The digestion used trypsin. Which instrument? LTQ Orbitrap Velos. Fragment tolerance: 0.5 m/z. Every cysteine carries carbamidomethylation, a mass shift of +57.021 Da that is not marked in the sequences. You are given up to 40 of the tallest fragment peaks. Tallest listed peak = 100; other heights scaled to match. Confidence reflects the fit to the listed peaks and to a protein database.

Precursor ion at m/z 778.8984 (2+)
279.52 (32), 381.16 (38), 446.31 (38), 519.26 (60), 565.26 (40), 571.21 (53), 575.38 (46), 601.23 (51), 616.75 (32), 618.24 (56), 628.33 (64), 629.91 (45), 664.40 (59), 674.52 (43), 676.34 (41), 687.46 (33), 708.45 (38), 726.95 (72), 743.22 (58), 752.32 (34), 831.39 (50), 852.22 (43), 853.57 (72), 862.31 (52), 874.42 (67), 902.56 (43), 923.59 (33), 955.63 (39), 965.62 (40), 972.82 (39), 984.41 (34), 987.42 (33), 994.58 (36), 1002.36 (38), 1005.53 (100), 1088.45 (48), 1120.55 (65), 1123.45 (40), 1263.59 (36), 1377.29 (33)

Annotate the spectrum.
1005.53 [y9]; 874.42 [y8]; 1120.55 [y10]; 575.38 [y5]; 674.52 [y6]; 446.31 [y4]

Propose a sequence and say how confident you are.
ADIHDMSLVEASLR (confidence 0.99)

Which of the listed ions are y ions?
y4, y5, y6, y8, y9 and y10.

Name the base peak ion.
What appears at m/z 1005.53 is y9, namely the last 9 residues (MSLVEASLR), charge 1+.

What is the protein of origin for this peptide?
Uncharacterized protein (CGC21_7325, A0A3Q8IFE4), residues 141 to 154; the same sequence is also encoded elsewhere (other genes: 1).